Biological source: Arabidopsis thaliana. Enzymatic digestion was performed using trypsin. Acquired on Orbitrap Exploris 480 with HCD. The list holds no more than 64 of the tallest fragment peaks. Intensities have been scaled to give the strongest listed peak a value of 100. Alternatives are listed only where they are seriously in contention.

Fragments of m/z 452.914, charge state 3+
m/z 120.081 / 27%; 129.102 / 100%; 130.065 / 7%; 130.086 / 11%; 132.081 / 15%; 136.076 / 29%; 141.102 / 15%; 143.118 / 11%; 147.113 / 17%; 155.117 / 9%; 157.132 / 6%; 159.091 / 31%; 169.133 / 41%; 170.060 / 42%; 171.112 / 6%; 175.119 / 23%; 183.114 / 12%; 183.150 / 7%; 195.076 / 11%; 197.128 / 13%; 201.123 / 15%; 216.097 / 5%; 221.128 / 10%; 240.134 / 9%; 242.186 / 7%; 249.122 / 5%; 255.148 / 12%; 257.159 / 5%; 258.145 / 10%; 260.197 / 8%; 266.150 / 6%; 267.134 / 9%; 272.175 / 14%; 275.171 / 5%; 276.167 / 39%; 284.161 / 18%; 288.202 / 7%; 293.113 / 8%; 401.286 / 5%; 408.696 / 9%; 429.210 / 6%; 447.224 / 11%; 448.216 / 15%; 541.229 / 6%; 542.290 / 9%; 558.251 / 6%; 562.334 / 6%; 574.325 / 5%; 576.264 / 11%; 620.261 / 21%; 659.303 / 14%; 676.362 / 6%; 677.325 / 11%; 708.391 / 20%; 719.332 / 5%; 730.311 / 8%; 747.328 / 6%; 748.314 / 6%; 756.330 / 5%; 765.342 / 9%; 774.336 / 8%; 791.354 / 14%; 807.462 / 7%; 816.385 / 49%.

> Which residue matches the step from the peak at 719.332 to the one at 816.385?
The residue matching the gap of 97.053 is proline (P), residue mass 97.053.

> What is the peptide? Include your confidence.
WLLKPVGDGDTR (secure)

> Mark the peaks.
imm(W) = 159.091, y1 = 175.119, y4-17^2+ = 216.097, a2 = 272.175, y2 = 276.167, y8^2+ = 408.696, y4 = 448.216, int PVGDGD = 541.229, y6 = 620.261, y7 = 719.332, y8 = 816.385

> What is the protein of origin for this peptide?
(thale cress) hypothetical protein (AT9943_LOCUS7317, A0A7G2EBX1), residues 718 to 729; the same sequence is also encoded elsewhere (other genes: 3).

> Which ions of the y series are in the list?
y1, y2, y4, y6, y7 and y8.